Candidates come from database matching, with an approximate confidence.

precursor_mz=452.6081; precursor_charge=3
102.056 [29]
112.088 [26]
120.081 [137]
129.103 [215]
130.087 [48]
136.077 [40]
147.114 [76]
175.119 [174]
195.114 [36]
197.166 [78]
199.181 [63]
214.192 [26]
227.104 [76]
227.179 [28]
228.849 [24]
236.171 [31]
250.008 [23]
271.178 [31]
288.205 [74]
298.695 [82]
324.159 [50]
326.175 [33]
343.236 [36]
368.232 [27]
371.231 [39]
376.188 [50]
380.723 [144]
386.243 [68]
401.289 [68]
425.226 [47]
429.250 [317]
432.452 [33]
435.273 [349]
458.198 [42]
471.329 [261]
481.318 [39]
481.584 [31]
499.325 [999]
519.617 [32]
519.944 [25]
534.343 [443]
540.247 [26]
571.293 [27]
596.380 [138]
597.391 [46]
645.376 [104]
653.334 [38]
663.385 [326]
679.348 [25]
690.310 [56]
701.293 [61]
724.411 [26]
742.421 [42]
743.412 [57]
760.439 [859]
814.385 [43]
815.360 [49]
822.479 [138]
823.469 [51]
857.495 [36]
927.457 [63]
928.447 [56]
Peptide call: KLSGLPPEVFLR
Match confidence: 0.99
Calculated mass: 1354.7973 Da
Error: +3.8 ppm
Backbone bonds with an ion: 8 of 11
Protein: DNA phosphorothioation-dependent restriction protein DptH (SAMN02745219_01086, A0A1M6E0T0)
Position in protein: 338-349
Precursor neutral mass: 1354.802 Da
Order not fixed by the main ion series: K1-G4
Identified fragments:
mz,ion
175.119,y1
288.205,y2
435.273,y3
534.343,y4
663.385,y5
760.439,y6
380.723,y6++
857.495,y7
429.250,y7++
386.243,b4
499.325,b5
596.380,b6
298.695,b6++
822.479,b8
271.178,y2-NH3
645.376,y5-H2O
742.421,y6-H2O
743.412,y6-NH3
368.232,b4-H2O
481.318,b5-H2O
214.192,a2
471.329,a5
195.114,PP internal
227.104,PE internal
324.159,PPE internal
326.175,PEV internal
371.231,LSGL internal
376.188,EVF internal
102.056,immonium E
112.088,immonium R-NH3
120.081,immonium F

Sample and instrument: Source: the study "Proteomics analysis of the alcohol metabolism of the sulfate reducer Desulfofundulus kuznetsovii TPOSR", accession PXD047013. The analysed material came from Desulfofundulus sp. TPOSR. Sample conditions: strain: TPOSR (DSM 110707); genome: GCF_011393055.1; material: cells; treatment: lactate (20 mM) as electron donor; time: mid-exponential phase. Enzymatic digestion was performed using trypsin. Spectra from Orbitrap Exploris 480, fragmentation method HCD.